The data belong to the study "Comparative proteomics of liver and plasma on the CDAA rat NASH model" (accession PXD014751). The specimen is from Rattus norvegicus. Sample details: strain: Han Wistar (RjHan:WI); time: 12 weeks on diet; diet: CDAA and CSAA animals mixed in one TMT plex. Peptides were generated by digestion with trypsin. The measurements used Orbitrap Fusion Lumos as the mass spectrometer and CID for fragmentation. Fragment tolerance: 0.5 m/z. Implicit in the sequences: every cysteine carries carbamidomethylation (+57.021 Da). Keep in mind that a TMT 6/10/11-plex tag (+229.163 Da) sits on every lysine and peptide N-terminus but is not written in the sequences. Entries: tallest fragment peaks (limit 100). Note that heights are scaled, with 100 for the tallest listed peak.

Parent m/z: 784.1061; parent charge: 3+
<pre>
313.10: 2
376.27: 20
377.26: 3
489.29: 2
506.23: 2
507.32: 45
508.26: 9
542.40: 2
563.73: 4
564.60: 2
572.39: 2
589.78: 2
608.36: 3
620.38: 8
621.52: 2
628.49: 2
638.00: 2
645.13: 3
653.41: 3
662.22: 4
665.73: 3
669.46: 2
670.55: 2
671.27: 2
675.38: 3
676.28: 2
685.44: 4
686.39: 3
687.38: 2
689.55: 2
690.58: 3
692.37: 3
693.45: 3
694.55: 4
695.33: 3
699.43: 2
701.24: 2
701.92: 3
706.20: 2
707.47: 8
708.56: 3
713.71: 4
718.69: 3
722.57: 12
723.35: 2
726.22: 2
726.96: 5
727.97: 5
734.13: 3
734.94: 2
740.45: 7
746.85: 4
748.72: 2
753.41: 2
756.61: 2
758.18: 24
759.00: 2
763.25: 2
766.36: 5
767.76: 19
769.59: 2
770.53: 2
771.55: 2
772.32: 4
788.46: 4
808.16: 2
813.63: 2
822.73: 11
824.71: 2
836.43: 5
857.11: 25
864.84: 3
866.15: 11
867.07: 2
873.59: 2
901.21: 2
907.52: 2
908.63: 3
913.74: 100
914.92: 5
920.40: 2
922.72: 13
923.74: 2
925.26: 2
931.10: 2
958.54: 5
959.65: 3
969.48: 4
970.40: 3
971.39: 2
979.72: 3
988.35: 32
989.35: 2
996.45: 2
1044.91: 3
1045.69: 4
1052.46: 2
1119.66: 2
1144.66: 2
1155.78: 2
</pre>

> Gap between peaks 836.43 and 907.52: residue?
The interval measures 71.09 and matches alanine (A), residue mass 71.04.

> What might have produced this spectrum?
1) TSWAIGLSVADLAESIMK (high)

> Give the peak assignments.
mz,ion
376.27,y1
507.32,y2
620.38,y3
707.47,y4
836.43,y5
907.52,y6
653.41,y10^2
675.38,b4
788.46,b5
958.54,b7
1045.69,b8
1144.66,b9
608.36,b10^2
722.57,b12^2
758.18,b13^2
822.73,b14^2
866.15,b15^2
922.72,b16^2
988.35,b17^2
489.29,y2-H2O
857.11,b15-H2O^2
913.74,b16-H2O^2
377.26,y1 isotope
508.26,y2 isotope
621.52,y3 isotope
708.56,y4 isotope
959.65,b7 isotope